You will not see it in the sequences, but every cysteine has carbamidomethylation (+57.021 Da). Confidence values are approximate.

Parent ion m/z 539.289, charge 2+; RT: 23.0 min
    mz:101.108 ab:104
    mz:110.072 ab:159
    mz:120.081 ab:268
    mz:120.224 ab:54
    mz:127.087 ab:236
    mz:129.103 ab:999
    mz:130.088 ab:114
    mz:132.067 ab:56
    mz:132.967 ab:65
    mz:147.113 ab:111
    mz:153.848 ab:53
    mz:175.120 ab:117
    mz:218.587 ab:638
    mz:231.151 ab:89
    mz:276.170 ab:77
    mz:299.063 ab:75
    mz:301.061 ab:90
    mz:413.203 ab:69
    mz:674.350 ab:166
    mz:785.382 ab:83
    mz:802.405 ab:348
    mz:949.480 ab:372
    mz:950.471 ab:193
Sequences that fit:
1. KFQEEQIR - almost certain, 99%
Mods: none
Formula: C47H76N14O15
Backbone bonds with an ion: 4 of 7
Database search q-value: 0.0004
Organism: Mus musculus
Observed mass: 1076.563 Da
Order not shown by the fragments: E4-I7
Matched peaks:
949.480	y7+
802.405	y6+
120.081	imm. F
674.350	y5+
175.120	y1+
101.108	a1+
785.382	y6-NH3+
276.170	b2+

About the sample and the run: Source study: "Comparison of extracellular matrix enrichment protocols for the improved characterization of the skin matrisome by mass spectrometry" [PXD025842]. The material is from Mus musculus. The sample: material: back skin; extract: enzymatic decellularization (phospholipase A2). Digest: trypsin. Note that the instrument was Q Exactive HF.